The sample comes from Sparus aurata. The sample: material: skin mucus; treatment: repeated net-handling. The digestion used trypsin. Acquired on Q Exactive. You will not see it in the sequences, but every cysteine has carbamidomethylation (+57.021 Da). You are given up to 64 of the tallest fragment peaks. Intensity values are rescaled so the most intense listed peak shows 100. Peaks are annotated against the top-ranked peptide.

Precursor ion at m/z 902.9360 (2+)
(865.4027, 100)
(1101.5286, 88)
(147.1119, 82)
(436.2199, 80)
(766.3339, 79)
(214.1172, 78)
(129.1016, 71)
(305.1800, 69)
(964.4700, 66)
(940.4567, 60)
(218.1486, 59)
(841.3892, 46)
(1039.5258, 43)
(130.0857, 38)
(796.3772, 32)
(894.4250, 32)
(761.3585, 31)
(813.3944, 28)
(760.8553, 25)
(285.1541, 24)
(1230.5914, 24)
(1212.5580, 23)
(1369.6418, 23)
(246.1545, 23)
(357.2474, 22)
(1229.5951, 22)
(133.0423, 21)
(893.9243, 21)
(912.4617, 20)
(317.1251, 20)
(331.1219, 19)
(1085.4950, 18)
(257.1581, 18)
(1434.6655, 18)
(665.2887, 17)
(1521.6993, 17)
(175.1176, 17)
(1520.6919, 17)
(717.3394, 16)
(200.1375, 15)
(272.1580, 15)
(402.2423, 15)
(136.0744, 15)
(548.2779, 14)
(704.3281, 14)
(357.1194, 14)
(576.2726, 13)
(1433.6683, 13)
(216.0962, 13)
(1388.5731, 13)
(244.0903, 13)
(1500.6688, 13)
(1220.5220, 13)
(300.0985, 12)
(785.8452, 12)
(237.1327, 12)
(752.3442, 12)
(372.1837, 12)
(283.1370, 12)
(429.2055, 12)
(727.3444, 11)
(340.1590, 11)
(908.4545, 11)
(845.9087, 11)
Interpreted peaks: 147.1119 = y1 +K; 218.1486 = y2 +A; 305.1800 = y3 +S; 436.2199 = y4 +M; 665.2887 = y6 +ND; 766.3339 = y7 +T; 865.4027 = y8 +V; 964.4700 = y9 +V; 1101.5286 = y10 +H; 1229.5951 = y11 +Q; 1433.6683 = y13 +GF; 717.3394 = y13²⁺; 760.8553 = y14²⁺ +S; 796.3772 = y15²⁺ +A; 845.9087 = y16²⁺ +V; 214.1172 = b3 +GGV; 285.1541 = b4 +A; 372.1837 = b5 +S; 429.2055 = b6 +G; 576.2726 = b7 +F; 704.3281 = b8 +Q; 841.3892 = b9 +H; 940.4567 = b10 +V; 1039.5258 = b11 +V; 1369.6418 = b14 +TND; 1500.6688 = b15 +M; 129.1016 = y1-H2O; 130.0857 = y1-NH3; 200.1375 = y2-H2O; 1212.5580 = y11-NH3; 752.3442 = y14-NH3²⁺; 785.8452 = b16-NH3²⁺; 257.1581 = a4; 548.2779 = a7; 813.3944 = a9; 912.4617 = a10; 893.9243 = prec-H2O²⁺; 894.4250 = prec-NH3²⁺; 216.0962 = int(TN); 237.1327 = int(HV); 331.1219 = int(TND); 761.3585 = y14²⁺ iso1; 1230.5914 = y11 iso1; 1434.6655 = y13 iso1
Suggested sequence: GGVASGFQHVVTNDMSAK
Match probability: 99%
Modifications: none | Elemental formula: C76H121N23O26S | Error: +0.0 ppm | Matched intensity: 83% | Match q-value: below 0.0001 | Measured neutral mass: 1803.857 Da | Order not fixed by the main ion series: N13-D14